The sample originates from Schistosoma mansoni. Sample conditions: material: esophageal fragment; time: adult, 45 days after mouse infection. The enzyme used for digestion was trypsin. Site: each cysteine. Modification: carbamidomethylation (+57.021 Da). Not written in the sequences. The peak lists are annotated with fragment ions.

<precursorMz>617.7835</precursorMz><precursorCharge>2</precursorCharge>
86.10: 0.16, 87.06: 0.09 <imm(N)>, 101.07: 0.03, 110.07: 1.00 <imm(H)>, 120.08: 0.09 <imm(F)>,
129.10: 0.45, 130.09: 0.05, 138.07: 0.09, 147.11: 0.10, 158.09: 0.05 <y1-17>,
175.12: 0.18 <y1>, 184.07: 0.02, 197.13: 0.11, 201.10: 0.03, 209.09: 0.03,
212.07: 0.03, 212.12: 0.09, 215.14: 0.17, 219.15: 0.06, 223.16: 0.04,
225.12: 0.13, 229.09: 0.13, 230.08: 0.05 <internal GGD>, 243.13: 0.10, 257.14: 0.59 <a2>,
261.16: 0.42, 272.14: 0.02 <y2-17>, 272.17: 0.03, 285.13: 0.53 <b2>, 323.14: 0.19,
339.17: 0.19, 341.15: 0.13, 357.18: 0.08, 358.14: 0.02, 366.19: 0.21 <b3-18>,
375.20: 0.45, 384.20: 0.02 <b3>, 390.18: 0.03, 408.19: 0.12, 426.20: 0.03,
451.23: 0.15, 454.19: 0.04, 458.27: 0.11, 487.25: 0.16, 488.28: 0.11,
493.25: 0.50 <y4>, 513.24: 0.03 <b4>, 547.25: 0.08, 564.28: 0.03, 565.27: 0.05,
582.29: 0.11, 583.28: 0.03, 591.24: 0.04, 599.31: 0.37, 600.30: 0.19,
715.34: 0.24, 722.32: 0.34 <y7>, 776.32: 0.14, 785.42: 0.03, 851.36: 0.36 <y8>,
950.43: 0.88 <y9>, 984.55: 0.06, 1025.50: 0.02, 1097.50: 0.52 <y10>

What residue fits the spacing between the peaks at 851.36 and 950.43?
For a gap of 99.07, the match is valine (V), with residue mass 99.07.

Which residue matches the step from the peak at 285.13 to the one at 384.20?
Gap: 99.07 | Match: valine (V) | Residue mass: 99.07

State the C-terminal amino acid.
Arginine [R].

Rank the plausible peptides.
HFVEGGDFGNR
Estimated confidence: firm

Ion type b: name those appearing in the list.
b2, b3 and b4.

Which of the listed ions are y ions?
y1, y4, y7, y8, y9 and y10.

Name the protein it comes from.
Large ribosomal subunit protein uL30 (A0A3Q0KJS8), residues 230 to 240 (other genes whose proteins hold it: 1).